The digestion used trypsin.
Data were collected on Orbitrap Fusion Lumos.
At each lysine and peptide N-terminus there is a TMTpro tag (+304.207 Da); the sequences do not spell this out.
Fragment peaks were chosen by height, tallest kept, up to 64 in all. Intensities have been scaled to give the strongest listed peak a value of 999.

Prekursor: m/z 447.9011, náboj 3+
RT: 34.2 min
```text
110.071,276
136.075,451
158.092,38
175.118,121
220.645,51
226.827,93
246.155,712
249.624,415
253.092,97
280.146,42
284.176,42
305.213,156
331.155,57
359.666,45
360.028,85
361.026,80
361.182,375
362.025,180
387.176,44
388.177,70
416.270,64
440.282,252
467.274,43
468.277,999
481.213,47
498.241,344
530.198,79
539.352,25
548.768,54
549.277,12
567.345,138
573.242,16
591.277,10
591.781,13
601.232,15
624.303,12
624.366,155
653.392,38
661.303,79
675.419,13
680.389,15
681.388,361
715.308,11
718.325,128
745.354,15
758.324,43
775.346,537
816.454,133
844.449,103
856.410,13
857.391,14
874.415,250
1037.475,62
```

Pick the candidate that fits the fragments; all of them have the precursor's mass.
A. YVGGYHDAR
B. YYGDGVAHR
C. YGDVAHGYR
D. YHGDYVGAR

Option A.

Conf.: almost certain
Peak assignments:
y(1)+ 175.118
y(2)+ 246.155
y(3)+ 361.182
y(4)+ 498.241
y(4)++ 249.624
y(5)+ 661.303
y(5)++ 331.155
y(6)+ 718.325
y(6)++ 359.666
y(7)+ 775.346
y(7)++ 388.177
y(8)+ 874.415
b(1)+ 468.277
b(2)+ 567.345
b(3)+ 624.366
b(4)+ 681.388
b(5)+ 844.449
b(7)++ 548.768
y(1)-NH3+ 158.092
y(4)-NH3+ 481.213
y(7)-NH3+ 758.324
y(8)-H2O+ 856.410
y(8)-NH3+ 857.391
a(1)+ 440.282
a(2)+ 539.352
a(4)+ 653.392
a(5)+ 816.454
int. HD 253.092
immonium H 110.071
immonium Y 136.075
intact tag 305.213